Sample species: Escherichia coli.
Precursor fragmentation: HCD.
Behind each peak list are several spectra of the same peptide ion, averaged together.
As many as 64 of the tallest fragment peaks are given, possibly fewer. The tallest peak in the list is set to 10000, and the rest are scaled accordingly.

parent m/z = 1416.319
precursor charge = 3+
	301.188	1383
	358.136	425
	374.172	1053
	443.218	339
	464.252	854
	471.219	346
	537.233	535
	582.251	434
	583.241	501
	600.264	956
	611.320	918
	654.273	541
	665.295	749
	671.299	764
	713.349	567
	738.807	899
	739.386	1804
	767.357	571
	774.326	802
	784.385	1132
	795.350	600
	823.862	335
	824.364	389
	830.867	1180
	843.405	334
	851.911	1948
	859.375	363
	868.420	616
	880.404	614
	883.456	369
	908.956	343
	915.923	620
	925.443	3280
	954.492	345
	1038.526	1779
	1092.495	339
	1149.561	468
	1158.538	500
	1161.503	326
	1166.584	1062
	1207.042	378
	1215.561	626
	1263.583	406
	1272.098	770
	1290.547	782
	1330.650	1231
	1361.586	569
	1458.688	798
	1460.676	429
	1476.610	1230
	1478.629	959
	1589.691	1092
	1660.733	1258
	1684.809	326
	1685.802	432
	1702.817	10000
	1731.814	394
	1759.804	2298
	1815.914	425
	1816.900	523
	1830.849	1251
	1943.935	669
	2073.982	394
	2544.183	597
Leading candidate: IGSDEMWDRAEADLAVALEEN(+0.98)N(+0.98)IPFEYQLGEGAFYGPK (prob. 0.99)
Formula: C190H276N44O65S
Theoretical neutral mass: 4245.9365 Da
Intensity explained: 74%
Protein's organism: Escherichia coli
Annotated peaks: 301.188 [y3], 374.172 [internal-PFE], 443.218 [internal-ALEE], 464.252 [y4], 537.233 [internal-PFEY], 611.320 [y5], 665.295 [internal-PFEYQ], 738.807 [b13 2+], 739.386 [y7], 795.350 [b14 2+], 830.867 [b15 2+], 843.405 [y15-NH3 2+], 851.911 [y15 2+], 868.420 [y8], 880.404 [b16 2+], 915.923 [b17 2+], 925.443 [y9], 1038.526 [y10], 1092.495 [b20-H2O 2+], 1149.561 [y11-NH3], 1161.503 [b10], 1166.584 [y11], 1290.547 [b11], 1361.586 [b12], 1458.688 [y13], 1476.610 [b13], 1589.691 [b14], 1660.733 [b15], 1684.809 [y15-H2O], 1685.802 [y15-NH3], 1702.817 [y15], 1731.814 [a16], 1759.804 [b16], 1815.914 [y16], 1816.900 [y16 M+1], 1830.849 [b17], 1943.935 [b18]